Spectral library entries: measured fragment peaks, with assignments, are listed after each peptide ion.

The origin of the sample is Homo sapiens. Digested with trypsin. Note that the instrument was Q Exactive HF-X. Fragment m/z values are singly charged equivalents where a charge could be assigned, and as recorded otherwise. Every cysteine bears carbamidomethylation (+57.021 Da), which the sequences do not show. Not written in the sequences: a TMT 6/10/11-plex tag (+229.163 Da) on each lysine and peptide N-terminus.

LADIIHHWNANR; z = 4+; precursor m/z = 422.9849
(110.072; 82) "Imm-H"
(112.087; 3) "Imm-R-NH3"
(120.081; 2)
(132.081; 3)
(136.076; 2)
(158.093; 5) "y1-NH3"
(159.092; 24) "Imm-W"
(166.062; 9)
(170.060; 4)
(175.119; 14) "y1"
(186.088; 2) "NA internal"
(199.181; 2)
(201.124; 3)
(202.109; 4)
(215.148; 3)
(223.156; 3) "IH-CO internal"
(230.171; 25) "cleaved tag"
(234.124; 4)
(247.131; 5) "HH-CO internal"
(248.181; 3)
(251.151; 12) "IH internal"
(258.099; 11)
(272.136; 6) "y2-NH3"
(275.126; 15) "HH internal"
(289.163; 5) "y2"
(296.152; 6) "HW-CO internal"
(303.121; 2)
(314.137; 2)
(315.260; 11) "a1"
(324.146; 8) "HW internal"
(343.173; 3) "y3-NH3"
(343.255; 31) "b1"
(360.200; 12) "y3"
(370.200; 2)
(376.277; 4)
(377.240; 2)
(386.298; 4) "a2"
(388.210; 2) "IHH internal"
(399.195; 10) "y6++"
(414.293; 23) "b2"
(431.319; 2)
(443.195; 2)
(457.216; 6) "y4-NH3"
(457.335; 5)
(467.724; 4) "y7++"
(474.243; 20) "y4"
(485.211; 3)
(491.327; 2)
(529.320; 100) "b3"
(614.410; 2) "a4"
(642.404; 17) "b4"
(643.296; 5) "y5-NH3"
(660.323; 36) "y5"
(715.488; 3)
(755.489; 12) "b5"
(780.355; 9) "y6-NH3"
(797.383; 11) "y6"
(798.385; 29)
(817.536; 6)
(892.547; 3) "b6"
(935.443; 9)
(1109.694; 4)
(1112.702; 4)
(1267.824; 9)
Reliability: 0.99

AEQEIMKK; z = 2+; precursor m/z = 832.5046
(155.126; 2)
(156.123; 2)
(158.130; 1)
(158.136; 2)
(173.150; 2)
(176.160; 2)
(186.153; 1)
(188.160; 2)
(230.171; 24) "cleaved tag"
(273.213; 4) "a1"
(301.208; 5) "b1"
(313.246; 1)
(376.277; 6) "y1"
(402.256; 2) "a2"
(430.251; 6) "b2"
(530.315; 1) "a3"
(558.310; 3) "b3"
(578.417; 1)
(659.358; 2) "a4"
(687.353; 7) "b4"
(707.450; 1)
(733.536; 4) "y2"
(800.438; 4) "b5"
(864.577; 2) "y3"
(865.579; 3)
(931.479; 1) "b6"
(932.481; 2)
(977.661; 1) "y4"
(978.664; 3)
(1106.705; 3) "y5"
(1131.611; 1)
(1134.621; 2)
(1235.765; 5)
(1288.736; 2) "b7"
(1289.738; 2) "b7 M+1"
(1306.749; 2)
(1307.750; 2)
(1350.755; 2)
(1364.808; 4)
(1435.845; 4)
(1489.860; 4)
(1492.868; 3)
(1506.881; 3)
(1507.881; 26)
(1509.889; 22)
(1601.051; 5)
(1646.995; 4)
(1665.010; 100)
Reliability: 0.99